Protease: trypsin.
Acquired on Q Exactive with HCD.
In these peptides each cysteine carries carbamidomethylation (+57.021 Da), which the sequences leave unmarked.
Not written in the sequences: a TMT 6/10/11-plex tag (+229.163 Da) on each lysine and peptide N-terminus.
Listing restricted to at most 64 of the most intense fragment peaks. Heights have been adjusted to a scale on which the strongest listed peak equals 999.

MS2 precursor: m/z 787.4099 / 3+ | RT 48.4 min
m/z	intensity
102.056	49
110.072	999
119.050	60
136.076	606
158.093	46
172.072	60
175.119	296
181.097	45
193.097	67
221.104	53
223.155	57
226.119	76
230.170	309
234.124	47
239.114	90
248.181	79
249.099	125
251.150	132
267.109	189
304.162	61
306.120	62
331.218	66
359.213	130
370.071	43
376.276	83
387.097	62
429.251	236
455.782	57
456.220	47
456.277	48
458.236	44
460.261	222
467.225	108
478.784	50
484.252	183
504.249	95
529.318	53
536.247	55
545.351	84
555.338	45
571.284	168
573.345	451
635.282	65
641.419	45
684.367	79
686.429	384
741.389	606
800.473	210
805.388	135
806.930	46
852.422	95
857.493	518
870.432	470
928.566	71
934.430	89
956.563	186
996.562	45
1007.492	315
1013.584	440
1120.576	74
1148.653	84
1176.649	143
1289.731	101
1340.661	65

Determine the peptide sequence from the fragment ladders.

Precursor m/z 787.4099, charge 3+, neutral mass 2359.208 Da.

y ions: C-terminus first, starting mass water plus a proton (19.018):
y1 175.119: +156.101 = R
y2 304.162: +129.043 = E
y ion 635.282: +331.120 = a gap that this step does not resolve
y ion 805.388: +170.106 = a gap that may be A + V, or G + L/I (this step gives no order)
y ion 934.430: +129.042 = E
Final y -> MH+: 1425.79 = a gap that this step does not resolve

b ladder (N-terminus first), start = proton (1.007):
b1 359.213: +358.206 = E with the terminal +229.16
b2 460.261: +101.048 = T
b3 573.345: +113.084 = L/I
b4 686.429: +113.084 = L/I
b5 800.473: +114.044 = N
b6 857.493: +57.020 = G
b7 956.563: +99.070 = V
b8 1013.584: +57.021 = G
b9 1176.649: +163.065 = Y
b10 1289.731: +113.082 = L/I

The complement of y 934.430 lies 137.06 from b 1289.731: H

That gives ETLLNGVGYLHE[170.106 Da][331.120 Da]ER; these steps do not settle the rest. Each L may be isoleucine.

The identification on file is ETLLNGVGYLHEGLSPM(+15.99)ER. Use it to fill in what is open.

Gap 170.106 -> GL (170.106)
Gap 331.120 -> SPM(+15.99) (331.120)
Calculated mass 2359.204 Da; observed 2359.208 Da.

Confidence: very strong, 99%
Annotation: 102.056 -> E immonium, 110.072 -> H immonium, 136.076 -> Y immonium, 158.093 -> y1-NH3, 172.072 -> int(NG), 175.119 -> y1, 223.155 -> int(LH-CO), 230.170 -> cleaved tag, 239.114 -> int(HE-CO), 249.099 -> int(HE-H2O), 251.150 -> int(LH), 267.109 -> int(HE), 304.162 -> y2, 331.218 -> a1, 359.213 -> b1, 460.261 -> b2, 484.252 -> y4-CH4SO, 504.249 -> y9-CH4SO++, 536.247 -> y9++, 545.351 -> a3, 555.338 -> b3-H2O, 571.284 -> y5-CH4SO, 573.345 -> b3, 635.282 -> y5, 684.367 -> y6-CH4SO, 686.429 -> b4, 741.389 -> y7-CH4SO, 800.473 -> b5, 805.388 -> y7, 806.930 -> b13++, 857.493 -> b6, 870.432 -> y8-CH4SO, 928.566 -> a7, 934.430 -> y8, 956.563 -> b7, 996.562 -> b8-NH3, 1007.492 -> y9-CH4SO, 1013.584 -> b8, 1120.576 -> y10-CH4SO, 1148.653 -> a9, 1176.649 -> b9, 1289.731 -> b10, 1340.661 -> y12-CH4SO